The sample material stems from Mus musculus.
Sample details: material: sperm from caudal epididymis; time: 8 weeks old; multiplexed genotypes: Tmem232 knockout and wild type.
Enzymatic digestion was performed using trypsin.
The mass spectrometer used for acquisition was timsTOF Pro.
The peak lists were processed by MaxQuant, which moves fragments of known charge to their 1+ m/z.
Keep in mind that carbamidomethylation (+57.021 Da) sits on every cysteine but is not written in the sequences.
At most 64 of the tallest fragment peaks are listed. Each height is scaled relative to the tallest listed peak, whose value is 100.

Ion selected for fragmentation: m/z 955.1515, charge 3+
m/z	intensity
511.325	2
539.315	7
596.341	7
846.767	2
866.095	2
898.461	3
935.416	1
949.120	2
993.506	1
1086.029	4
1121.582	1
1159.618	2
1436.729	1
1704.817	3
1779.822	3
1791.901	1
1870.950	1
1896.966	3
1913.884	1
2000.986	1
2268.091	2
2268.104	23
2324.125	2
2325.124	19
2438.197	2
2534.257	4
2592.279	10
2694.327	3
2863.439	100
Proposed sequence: GLTGPIGPP(ox)GPAGAPGDKGEAGPSGPPGPTGAR
Estimated confidence: outside chance, 35%
Also possible: none of these (favoured, 65%)
Neutral mass: 2862.433 Da
Peaks accounted for:
2863.44	precursor
2268.10	y26
2325.12	y27
2592.28	y30
596.34	b7
539.32	b6
1086.03	y25++
898.46	b21-H2O++
1704.82	y19
511.33	a6
1159.62	b14
2438.20	y28
993.51	y11
1121.58	y13
2000.99	y23
1870.95	b22